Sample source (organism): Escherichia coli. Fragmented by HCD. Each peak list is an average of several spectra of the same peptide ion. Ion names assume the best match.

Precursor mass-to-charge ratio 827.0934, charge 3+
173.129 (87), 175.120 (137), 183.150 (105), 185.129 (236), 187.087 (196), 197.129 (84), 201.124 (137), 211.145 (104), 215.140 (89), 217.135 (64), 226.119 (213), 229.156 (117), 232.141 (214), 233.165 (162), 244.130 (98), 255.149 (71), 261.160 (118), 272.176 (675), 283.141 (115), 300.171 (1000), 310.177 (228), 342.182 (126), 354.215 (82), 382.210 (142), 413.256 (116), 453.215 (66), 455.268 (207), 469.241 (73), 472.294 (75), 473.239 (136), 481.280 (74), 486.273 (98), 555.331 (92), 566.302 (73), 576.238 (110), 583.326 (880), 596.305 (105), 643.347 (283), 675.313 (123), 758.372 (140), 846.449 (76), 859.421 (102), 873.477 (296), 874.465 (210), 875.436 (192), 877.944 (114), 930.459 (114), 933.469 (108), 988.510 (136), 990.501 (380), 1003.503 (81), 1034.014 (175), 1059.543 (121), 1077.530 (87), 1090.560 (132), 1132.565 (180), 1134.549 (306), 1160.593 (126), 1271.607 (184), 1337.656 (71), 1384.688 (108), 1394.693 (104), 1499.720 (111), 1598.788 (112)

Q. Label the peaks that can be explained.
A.
m/z 310.177: y2
m/z 473.239: y3
m/z 643.347: y5
m/z 758.372: y6
m/z 859.421: y7
m/z 930.459: y8
m/z 1077.530: y9
m/z 1134.549: y10
m/z 1271.607: y11
m/z 1384.688: y12
m/z 1499.720: y13
m/z 1598.788: y14
m/z 877.944: y16^2+
m/z 990.501: y18^2+
m/z 1034.014: y19^2+
m/z 1090.560: y20^2+
m/z 300.171: b2
m/z 413.256: b3
m/z 272.176: a2
m/z 173.129: LS-CO internal
m/z 201.124: LS internal
m/z 226.119: PQ internal
m/z 283.141: PQG internal
m/z 382.210: PQGV internal
m/z 481.280: PQGVV internal
m/z 596.305: PQGVVD internal

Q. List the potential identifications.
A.
- IWLSPQGVVDLHGFATN[Deamidated]GLYYK (secure)

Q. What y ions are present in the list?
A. y2, y3, y5, y6, y7, y8, y9, y10, y11, y12, y13, y14, y16, y18, y19 and y20.

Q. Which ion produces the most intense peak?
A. Ion b2 is the peak at m/z 300.171: the first 2 residues (IW), charge 1+.